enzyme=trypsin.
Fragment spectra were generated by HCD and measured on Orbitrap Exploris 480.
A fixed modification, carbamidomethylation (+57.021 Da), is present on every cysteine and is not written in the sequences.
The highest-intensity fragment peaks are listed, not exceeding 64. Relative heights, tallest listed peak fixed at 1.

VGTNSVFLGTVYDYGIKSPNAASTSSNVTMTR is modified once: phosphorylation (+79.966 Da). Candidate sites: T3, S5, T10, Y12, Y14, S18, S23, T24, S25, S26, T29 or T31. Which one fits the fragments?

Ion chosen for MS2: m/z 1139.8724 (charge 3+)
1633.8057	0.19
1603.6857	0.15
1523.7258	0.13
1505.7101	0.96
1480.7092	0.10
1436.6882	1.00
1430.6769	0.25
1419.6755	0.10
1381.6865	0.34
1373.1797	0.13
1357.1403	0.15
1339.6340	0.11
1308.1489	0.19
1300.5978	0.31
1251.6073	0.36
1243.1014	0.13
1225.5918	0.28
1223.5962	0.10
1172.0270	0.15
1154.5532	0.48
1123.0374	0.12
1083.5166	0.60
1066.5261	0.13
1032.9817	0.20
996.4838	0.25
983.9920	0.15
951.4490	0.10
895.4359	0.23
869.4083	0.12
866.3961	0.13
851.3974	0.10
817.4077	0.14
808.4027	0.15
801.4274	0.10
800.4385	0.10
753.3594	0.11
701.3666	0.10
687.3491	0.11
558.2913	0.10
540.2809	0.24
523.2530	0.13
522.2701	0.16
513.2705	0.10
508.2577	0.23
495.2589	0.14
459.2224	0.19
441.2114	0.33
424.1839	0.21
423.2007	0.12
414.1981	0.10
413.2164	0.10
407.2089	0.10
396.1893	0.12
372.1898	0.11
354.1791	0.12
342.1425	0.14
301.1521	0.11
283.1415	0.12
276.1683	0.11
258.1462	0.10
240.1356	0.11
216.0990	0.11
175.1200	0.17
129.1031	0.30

Placement on S18 fits y16++ at 866.3961, y18++ at 951.4490 and y15 at 1603.6857; placement on Y14 does not. A modification at S18 accounts for y10 at 1083.5166, y11 at 1154.5532 and y14 at 1436.6882, whereas one at S23 does not. It is S18, and not Y12, that fits y16++ at 866.3961, y19++ at 1032.9817 and y15 at 1603.6857. Site = S18; peptide = VGTNSVFLGTVYDYGIKS(ph)PNAASTSSNVTMTR.

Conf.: very high, 99%
Ions assigned: 129.10: a2, 175.12: y1, 216.10: internal TN, 240.14: b3-H2O, 258.15: b3, 276.17: y2, 283.14: internal PNA, 301.15: internal NSV, 354.18: b4-H2O, 372.19: b4, 396.19: y7-NH3++, 407.21: y3, 441.21: b5-H2O, 459.22: b5, 508.26: y4, 540.28: b6-H2O, 558.29: b6, 687.35: b7-H2O, 753.36: y15-H3PO4++, 800.44: b8-H2O, 808.40: y7, 817.41: y16-H3PO4++, 866.40: y16++, 895.44: y8, 951.45: y18++, 983.99: y19-H3PO4++, 996.48: y9, 1032.98: y19++, 1083.52: y10, 1123.04: y21-H3PO4++, 1154.55: y11, 1172.03: y21++, 1225.59: y12, 1251.61: y24-H3PO4++, 1300.60: y24++, 1308.15: y25-H3PO4++, 1339.63: y13, 1357.14: y25++, 1381.69: y26-H3PO4++, 1430.68: y26++, 1436.69: y14, 1505.71: y15-H3PO4, 1523.73: y28++, 1603.69: y15, 1633.81: y16-H3PO4